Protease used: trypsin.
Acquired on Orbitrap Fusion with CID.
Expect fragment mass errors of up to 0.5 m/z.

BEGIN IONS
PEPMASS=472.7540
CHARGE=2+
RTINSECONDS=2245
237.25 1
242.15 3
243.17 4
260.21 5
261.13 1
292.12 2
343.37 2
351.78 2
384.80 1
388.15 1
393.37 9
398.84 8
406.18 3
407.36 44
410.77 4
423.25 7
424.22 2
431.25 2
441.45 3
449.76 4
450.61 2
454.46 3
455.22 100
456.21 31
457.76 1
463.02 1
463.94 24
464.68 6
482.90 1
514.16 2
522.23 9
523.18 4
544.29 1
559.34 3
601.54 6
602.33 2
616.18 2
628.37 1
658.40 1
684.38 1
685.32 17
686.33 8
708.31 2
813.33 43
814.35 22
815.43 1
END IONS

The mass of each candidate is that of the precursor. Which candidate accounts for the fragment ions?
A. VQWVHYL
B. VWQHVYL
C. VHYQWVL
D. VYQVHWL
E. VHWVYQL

Best fit: E

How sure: very likely
Fragment matches: 242.15 = y2-H2O, 243.17 = y2-NH3, 260.21 = y2, 407.36 = b6(2+), 463.94 = precursor-H2O(2+), 522.23 = y4 or b4, 685.32 = b5, 686.33 = b5 iso1, 708.31 = y5, 813.33 = b6, 814.35 = b6 iso1